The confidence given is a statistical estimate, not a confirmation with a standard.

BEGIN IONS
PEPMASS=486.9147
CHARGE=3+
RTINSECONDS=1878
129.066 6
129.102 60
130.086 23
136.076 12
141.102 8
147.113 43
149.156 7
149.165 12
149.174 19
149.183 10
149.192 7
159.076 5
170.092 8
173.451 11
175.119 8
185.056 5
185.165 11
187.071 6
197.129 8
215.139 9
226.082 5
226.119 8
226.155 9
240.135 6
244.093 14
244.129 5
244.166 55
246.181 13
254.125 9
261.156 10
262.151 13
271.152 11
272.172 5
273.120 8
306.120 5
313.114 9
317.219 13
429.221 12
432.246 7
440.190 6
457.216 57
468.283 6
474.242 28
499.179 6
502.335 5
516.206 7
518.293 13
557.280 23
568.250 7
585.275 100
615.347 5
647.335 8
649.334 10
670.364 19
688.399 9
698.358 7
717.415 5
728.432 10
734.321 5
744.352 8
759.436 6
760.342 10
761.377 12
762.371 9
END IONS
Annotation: y(1) (147.113); y(2) (246.181); y(3) (317.219); y(5) (518.293); y(6) (647.335); y(7) (761.377); b(2) (271.152); b(4) (457.216); b(5) (585.275); b(6) (698.358); y(1)-H2O (129.102); y(1)-NH3 (130.086); y(7)-NH3 (744.352); y(8)-NH3++ (429.221); y(10)-H2O++ (557.280); b(2)-NH3 (254.125); b(4)-NH3 (440.190); b(5)-NH3 (568.250); a(6) (670.364); internal-GE-CO (159.076); internal-GE (187.071); internal-NE-H2O (226.082); internal-NE (244.093); internal-SNA (273.120)
Leading candidate: NRGEQINESNAVK
Conf.: 99%
Mods: none | Calculated mass: 1457.7223 Da | Error: +0.0 ppm | Cleavages seen: 9 of 12 | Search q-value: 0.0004 | Protein match: Methyltransferase domain protein (HMPREF0397_0624, D5RBN9) | Organism: Fusobacterium nucleatum | Order not shown by the fragments: N1-R2, G3-E4, S9-N10

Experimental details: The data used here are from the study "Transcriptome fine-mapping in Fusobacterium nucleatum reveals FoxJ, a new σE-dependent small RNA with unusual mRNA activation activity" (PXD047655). Biological source: Fusobacterium nucleatum subsp. nucleatum ATCC 23726. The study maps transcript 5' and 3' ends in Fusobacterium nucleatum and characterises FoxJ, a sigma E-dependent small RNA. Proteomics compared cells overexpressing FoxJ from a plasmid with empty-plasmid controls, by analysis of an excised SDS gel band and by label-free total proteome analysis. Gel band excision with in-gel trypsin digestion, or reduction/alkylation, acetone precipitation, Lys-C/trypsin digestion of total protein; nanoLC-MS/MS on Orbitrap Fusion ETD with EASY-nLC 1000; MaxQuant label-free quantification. Recorded for this sample: strain: ATCC 23726; material: cells; genome: NZ_CP028109.1. Protease for the digest: trypsin. For these measurements the instrument was Orbitrap Fusion and fragmentation was done by HCD.